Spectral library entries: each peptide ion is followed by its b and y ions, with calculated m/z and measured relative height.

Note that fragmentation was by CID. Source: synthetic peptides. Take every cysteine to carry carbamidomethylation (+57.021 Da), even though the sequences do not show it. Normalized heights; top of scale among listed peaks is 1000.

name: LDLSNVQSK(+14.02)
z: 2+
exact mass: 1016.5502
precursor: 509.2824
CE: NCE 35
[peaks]
789.45;1000 y7, 676.36;930 y6, 395.23;530 y7^2, 589.33;410 y5, 229.12;370 b2,
376.22;290 y3, 342.20;220 b3, 475.29;200 y4, 904.47;180 y8, 429.23;160 b4,
248.16;150 y2, 642.35;100 b6, 770.40;80 b7, 452.74;50 y8^2, 543.28;50 b5,
857.44;30 b8, 161.13;20 y1, 338.68;20 y6^2

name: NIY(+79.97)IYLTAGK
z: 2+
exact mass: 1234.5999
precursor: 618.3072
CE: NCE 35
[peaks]
1008.48;1000 y8, 765.45;180 y7, 376.22;170 y4, 471.16;160 b3, 561.29;150 y9^2,
652.37;150 y6, 228.13;120 b2, 584.25;100 b4, 747.31;90 b5, 489.30;70 y5,
860.40;70 b6, 504.74;60 y8^2, 275.17;40 y3, 961.44;40 b7, 204.13;20 y2,
245.16;20 y5^2, 1032.48;20 b8, 1089.50;20 b9

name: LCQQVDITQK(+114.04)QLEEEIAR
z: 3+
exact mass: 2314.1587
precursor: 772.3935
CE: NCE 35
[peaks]
729.88;1000 y11^2, 843.94;930 y13^2, 746.37;890 y6, 1021.53;890 y16^2, 957.50;640 y15^2,
859.45;600 y7, 728.86;540 b11^2, 893.47;530 y14^2, 617.33;420 y5, 629.31;400 b5,
615.33;380 y9^2, 744.33;330 b6, 857.42;330 b7, 786.42;320 y12^2, 274.12;310 b2,
987.51;280 y8, 958.47;250 b8, 679.36;240 y10^2, 488.28;220 y4, 530.24;180 b4,
1101.54;160 y17^2, 246.16;120 y2, 359.24;110 y3, 402.18;110 b3, 1086.52;100 b9,
664.84;80 b10^2, 1229.65;80 y9, 1071.03;70 b17^2, 849.93;50 b13^2, 1035.51;40 b16^2,
1328.66;40 b10, 1458.75;40 y11, 785.41;30 b12^2, 914.45;30 b14^2, 373.69;20 y6^2,
494.26;20 y8^2, 978.97;20 b15^2, 1357.71;20 y10, 430.23;10 y7^2, 1571.84;10 y12

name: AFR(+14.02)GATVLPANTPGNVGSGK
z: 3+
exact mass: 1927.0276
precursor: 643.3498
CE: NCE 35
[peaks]
607.34;1000 b12^2, 830.49;920 b8, 549.78;910 y12^2, 715.37;570 y8, 499.79;200 b10^2,
415.75;160 b8^2, 717.40;150 b7, 1098.55;120 y12, 930.46;110 y10, 556.81;100 b11^2,
464.27;90 b9^2, 358.19;80 y8^2, 790.93;70 b16^2, 816.42;70 y9, 606.32;60 y13^2,
998.58;60 b10, 1112.62;60 b11, 348.19;50 y4, 618.32;50 y7, 862.96;40 b18^2,
1213.67;40 b12, 359.21;30 b7^2, 741.90;30 y16^2, 819.44;30 b17^2, 291.17;20 y3,
408.71;20 y9^2, 447.26;20 y5, 465.74;20 y10^2, 561.30;20 y6, 1001.50;20 y11,
501.25;10 y11^2, 517.29;10 b5, 655.86;10 y14^2, 770.41;10 y17^2, 891.47;10 b19^2

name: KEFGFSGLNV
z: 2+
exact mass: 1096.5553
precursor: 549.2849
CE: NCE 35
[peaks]
609.30;1000 b5, 490.75;930 b9^2, 866.44;860 b8, 489.27;620 y5, 232.13;380 y2,
980.48;320 b9, 696.34;280 b6, 405.21;220 b3, 840.43;180 y8, 693.36;160 y7,
462.23;130 b4, 402.23;120 y4, 753.36;120 b7, 345.21;100 y3, 433.72;90 b8^2,
636.34;70 y6, 258.14;60 b2

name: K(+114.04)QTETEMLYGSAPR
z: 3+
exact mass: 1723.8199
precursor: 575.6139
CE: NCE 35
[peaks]
487.26;1000 y5, 650.33;690 y6, 538.26;630 b8^2, 619.79;630 b9^2, 430.24;240 y4,
343.21;200 y3, 648.30;180 b10^2, 691.82;160 b11^2, 272.17;140 y2, 325.67;130 y6^2,
481.72;130 b7^2, 727.34;130 b12^2, 1075.51;110 b8, 962.42;90 b7, 447.73;60 y8^2,
562.77;60 y10^2, 763.41;60 y7, 831.38;60 b6, 472.25;50 b3, 382.21;40 y7^2,
601.29;40 b4, 677.82;30 y12^2, 775.86;30 b13^2, 371.20;20 b2, 702.34;20 b5,
741.85;20 y13^2, 175.12;10 y1, 416.20;10 b6^2, 512.25;10 y9^2, 894.45;10 y8

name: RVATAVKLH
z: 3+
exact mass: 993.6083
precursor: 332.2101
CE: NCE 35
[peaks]
397.26;1000 y3, 499.30;969 b5, 496.32;781 y4, 248.67;562 y4^2, 428.26;531 b4,
156.08;469 y1, 269.16;438 y2, 420.28;438 b8^2, 284.18;375 y5^2, 299.69;312 b6^2,
567.36;250 y5, 598.37;219 b6, 256.18;125 b2, 419.76;125 y8^2, 199.13;62 y3^2,
363.73;62 b7^2, 370.23;62 y7^2, 214.63;31 b4^2, 250.15;31 b5^2

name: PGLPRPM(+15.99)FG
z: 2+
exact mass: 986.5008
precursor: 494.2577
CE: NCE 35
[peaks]
720.35;1000 y6, 268.17;210 b3, 155.08;150 b2, 456.74;130 b8^2, 890.46;100 y8,
623.30;90 y5, 383.21;70 b7^2, 417.22;70 y7^2, 467.20;70 y4, 833.43;70 y7,
521.32;60 b5, 765.41;50 b7, 223.11;30 y2, 360.68;20 y6^2, 365.22;20 b4,
445.73;20 y8^2, 618.37;10 b6

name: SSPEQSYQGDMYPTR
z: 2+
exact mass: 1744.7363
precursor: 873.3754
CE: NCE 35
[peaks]
786.34;1000 y13^2, 373.22;270 y3, 1373.53;250 b12, 536.28;170 y4, 839.37;170 y7,
1217.53;110 y10, 967.43;100 y8, 1130.49;70 y9, 1210.47;70 b11, 667.32;60 y5,
779.32;50 b7, 907.38;50 b8, 782.35;40 y6, 1079.43;40 b10, 1345.58;40 y11,
829.86;30 y14^2, 529.23;20 b5, 616.26;20 b6, 673.30;20 y11^2, 1571.63;10 b14

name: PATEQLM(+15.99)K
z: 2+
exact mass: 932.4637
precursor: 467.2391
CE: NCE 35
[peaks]
765.38;1000 y6, 836.42;260 y7, 169.10;220 b2, 535.29;200 y4, 664.33;180 y5,
787.37;140 b7, 294.15;100 y2, 399.19;100 b4, 407.23;100 y3, 640.33;90 b6,
270.14;80 b3, 527.25;70 b5, 147.11;60 y1, 383.19;30 y6^2, 418.71;20 y7^2

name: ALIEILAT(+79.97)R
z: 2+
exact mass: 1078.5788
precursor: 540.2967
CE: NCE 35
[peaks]
427.17;1000 y3, 653.42;930 b6, 448.24;620 y7^2, 782.38;370 y6, 895.46;360 y7,
356.13;280 y2, 724.46;270 b7, 298.21;240 b3, 185.13;150 b2, 504.78;140 y8^2,
175.12;100 y1, 905.47;40 b8, 270.63;30 y4^2, 391.69;30 y6^2